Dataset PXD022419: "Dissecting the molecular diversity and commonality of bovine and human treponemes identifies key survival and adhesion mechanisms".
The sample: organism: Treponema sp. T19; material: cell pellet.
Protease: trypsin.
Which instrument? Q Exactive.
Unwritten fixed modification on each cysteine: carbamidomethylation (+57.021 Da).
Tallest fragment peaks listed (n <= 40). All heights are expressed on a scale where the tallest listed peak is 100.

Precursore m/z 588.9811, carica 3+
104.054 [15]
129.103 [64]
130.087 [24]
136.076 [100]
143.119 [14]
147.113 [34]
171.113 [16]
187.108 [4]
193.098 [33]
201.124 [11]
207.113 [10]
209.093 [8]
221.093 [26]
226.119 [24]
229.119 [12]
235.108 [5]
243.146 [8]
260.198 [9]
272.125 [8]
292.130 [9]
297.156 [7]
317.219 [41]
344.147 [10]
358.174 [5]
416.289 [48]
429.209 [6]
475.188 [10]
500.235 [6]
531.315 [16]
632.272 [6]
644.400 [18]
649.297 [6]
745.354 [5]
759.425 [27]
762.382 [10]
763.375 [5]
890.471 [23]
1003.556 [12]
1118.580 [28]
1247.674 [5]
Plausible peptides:
- IGYANKDLMDLDVGLK: likely, 75%
Interpreted peaks: [(104.054, "immonium M"), (129.103, "y1-H2O"), (130.087, "y1-NH3"), (136.076, "immonium Y"), (143.119, "a2"), (147.113, "y1"), (171.113, "b2"), (193.098, "internal GY-CO"), (201.124, "internal DL-CO"), (207.113, "internal YA-CO"), (221.093, "internal GY"), (229.119, "internal DL"), (235.108, "internal YA"), (243.146, "internal NK"), (260.198, "y2"), (272.125, "internal DVG"), (292.130, "internal GYA"), (317.219, "y3"), (344.147, "internal DLD"), (358.174, "internal NKD"), (416.289, "y4"), (429.209, "internal ANKD"), (475.188, "internal DLMD"), (531.315, "y5"), (644.400, "y6"), (745.354, "b7-NH3"), (759.425, "y7"), (762.382, "b7"), (890.471, "y8"), (1003.556, "y9"), (1118.580, "y10")]